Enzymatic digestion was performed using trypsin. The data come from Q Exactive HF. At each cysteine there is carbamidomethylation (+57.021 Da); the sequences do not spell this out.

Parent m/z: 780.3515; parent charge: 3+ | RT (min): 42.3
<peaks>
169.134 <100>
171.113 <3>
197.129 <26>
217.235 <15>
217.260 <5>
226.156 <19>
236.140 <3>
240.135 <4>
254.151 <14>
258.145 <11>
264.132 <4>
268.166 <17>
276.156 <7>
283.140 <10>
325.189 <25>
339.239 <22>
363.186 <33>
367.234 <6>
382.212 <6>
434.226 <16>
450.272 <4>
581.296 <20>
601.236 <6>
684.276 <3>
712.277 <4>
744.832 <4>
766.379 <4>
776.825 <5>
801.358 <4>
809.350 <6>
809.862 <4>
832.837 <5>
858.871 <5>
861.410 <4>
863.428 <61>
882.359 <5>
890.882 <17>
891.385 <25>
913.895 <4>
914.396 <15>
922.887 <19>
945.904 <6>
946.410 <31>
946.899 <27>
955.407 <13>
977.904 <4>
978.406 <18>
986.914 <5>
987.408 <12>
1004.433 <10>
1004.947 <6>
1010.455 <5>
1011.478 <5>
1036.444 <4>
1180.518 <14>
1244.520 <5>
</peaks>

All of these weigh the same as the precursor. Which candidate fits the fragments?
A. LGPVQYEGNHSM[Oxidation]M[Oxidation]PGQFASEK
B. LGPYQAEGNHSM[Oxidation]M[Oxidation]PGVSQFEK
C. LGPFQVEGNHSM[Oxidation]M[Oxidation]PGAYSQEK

Best fit: A
Matched b and y ions stand at 15 for A, 5 for B and 4 for C.

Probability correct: 0.99
Fragment annotation: 276.156 y2 | 363.186 y3 | 434.226 y4 | 581.296 y5 | 766.379 y7 | 863.428 y8 | 1010.455 y9 | 1244.520 y11 | 776.825 y14^2 | 922.887 y16^2 | 986.914 y17^2 | 1036.444 y18^2 | 171.113 b2 | 268.166 b3 | 367.234 b4 | 258.145 y2-18 | 744.832 y14-64^2 | 832.837 y15-17^2 | 890.882 y16-64^2 | 913.895 y16-18^2 | 977.904 y17-18^2 | 978.406 y17-17^2 | 339.239 a4 | 254.151 int GPV | 283.140 int PGQ | 325.189 int PVQ | 382.212 int GPVQ | 891.385 y16-64^2 M+1